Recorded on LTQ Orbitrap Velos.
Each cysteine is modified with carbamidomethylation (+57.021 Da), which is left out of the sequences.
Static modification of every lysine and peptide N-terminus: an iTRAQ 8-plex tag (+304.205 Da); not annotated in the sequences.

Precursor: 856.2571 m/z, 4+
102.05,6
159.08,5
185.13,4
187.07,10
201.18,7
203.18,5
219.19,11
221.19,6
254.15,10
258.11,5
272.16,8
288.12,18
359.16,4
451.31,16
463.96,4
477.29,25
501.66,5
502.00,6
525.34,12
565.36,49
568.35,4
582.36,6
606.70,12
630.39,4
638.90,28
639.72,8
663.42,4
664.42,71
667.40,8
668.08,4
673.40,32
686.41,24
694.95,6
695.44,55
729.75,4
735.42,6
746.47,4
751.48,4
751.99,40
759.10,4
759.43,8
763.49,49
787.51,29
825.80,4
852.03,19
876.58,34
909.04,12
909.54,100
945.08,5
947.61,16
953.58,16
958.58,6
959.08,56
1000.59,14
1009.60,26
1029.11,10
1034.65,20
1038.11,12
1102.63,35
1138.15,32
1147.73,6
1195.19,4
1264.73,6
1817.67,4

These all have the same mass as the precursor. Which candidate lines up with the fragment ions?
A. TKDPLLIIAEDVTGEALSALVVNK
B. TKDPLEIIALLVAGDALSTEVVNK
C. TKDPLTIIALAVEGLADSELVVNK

Pick A, TKDPLLIIAEDVTGEALSALVVNK. b and y ions matched to peaks: 22 for A, 9 for B and 9 for C.

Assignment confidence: 0.99
Marked peaks:
- y_1 +K, 451.31
- y_2 +N, 565.36
- y_3 +V, 664.42
- y_4 +V, 763.49
- y_5 +L, 876.58
- y_6 +A, 947.61
- y_7 +S, 1034.65
- y_8 +L, 1147.73
- b_3 +TKD, 953.58
- b_3++, 477.29
- b_5++ +PL, 582.36
- b_6++ +L, 638.90
- b_7++ +I, 695.44
- b_8++ +I, 751.99
- b_9++ +A, 787.51
- b_10++ +E, 852.03
- b_11++ +D, 909.54
- b_12++ +V, 959.08
- b_13++ +T, 1009.60
- b_14++ +G, 1038.11
- b_15++ +E, 1102.63
- b_16++ +A, 1138.15
- y_4-NH3, 746.47
- b_6-NH3++, 630.39
- b_13-H2O++, 1000.59
- b_14-H2O++, 1029.11
- b_19-H2O++, 1264.73
- int. TG, 159.08
- int. IA, 185.13
- int. GE, 187.07
- int. ALS-H2O, 254.15
- int. GEA, 258.11
- int. ALS, 272.16
- int. TGE, 288.12
- int. TGEA, 359.16
- immonium E, 102.05